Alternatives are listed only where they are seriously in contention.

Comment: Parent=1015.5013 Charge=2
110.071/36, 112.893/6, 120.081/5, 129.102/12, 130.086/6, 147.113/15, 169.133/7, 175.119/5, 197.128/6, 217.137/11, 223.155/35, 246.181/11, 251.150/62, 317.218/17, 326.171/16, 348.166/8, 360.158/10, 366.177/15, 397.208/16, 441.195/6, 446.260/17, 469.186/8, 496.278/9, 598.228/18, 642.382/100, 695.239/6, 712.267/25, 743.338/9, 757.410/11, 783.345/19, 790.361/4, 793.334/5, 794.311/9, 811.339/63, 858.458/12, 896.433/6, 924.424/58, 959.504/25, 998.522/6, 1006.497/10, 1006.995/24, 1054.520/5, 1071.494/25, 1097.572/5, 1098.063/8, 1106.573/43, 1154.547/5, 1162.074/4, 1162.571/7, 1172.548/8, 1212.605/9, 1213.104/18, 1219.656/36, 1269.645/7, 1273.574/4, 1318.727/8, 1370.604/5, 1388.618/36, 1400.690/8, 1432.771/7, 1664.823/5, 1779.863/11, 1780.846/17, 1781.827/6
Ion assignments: imm(H) 110.071; imm(F) 120.081; y1-H2O 129.102; y1-NH3 130.086; y1 147.113; internal PV-CO 169.133; internal PV 197.128; a2 223.155; y2 246.181; b2 251.150; y3 317.218; internal PVE 326.171; b3-H2O 348.166; b3 366.177; internal PVEA 397.208; internal DPVE 441.195; y4 446.260; b4 469.186; internal PVEAV 496.278; b5 598.228; y6 642.382; b6-NH3 695.239; b6 712.267; b13++ 743.338; y7 757.410; a7 783.345; b7-H2O 793.334; b7-NH3 794.311; b7 811.339; y8 858.458; a8 896.433; b8 924.424; y9 959.504; precursor-H2O++ 1006.497; precursor-NH3++ 1006.995; b9 1071.494; y10 1106.573; b10 1172.548; y11 1219.656; y12 1318.727; b12-H2O 1370.604; b12 1388.618; y13 1432.771; y15 1664.823; y16 1779.863
Best match: HLDCENVIFTTDPVEAVK
ID confidence: 99%
Next best: n/a
Mods: none
Formula: C89H140N22O30S
Monoisotopic mass: 2028.9826 Da
Explained intensity: 86%
Bonds covered: 16 of 17
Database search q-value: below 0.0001
Protein match: Ornithine carbamoyltransferase (arcB, B2UML6)
Residues: 195-212
Species: Akkermansia muciniphila
Order not fixed by the main ion series: H1-L2

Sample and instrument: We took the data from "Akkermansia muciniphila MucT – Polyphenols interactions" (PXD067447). The biological material was derived from Akkermansia muciniphila ATCC BAA-835. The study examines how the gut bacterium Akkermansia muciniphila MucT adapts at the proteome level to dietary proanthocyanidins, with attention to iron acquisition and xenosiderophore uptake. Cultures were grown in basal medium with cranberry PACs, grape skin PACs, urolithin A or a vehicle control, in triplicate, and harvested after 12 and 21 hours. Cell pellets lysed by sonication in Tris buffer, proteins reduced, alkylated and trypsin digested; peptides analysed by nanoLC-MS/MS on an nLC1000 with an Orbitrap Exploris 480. Experimental condition: strain: MucT (ATCC BAA-835); material: cells; medium: basal medium; treatment: vehicle control; time: 21 h. Digestion: trypsin. Peptides were fragmented with HCD and the spectra were recorded on Orbitrap Exploris 480.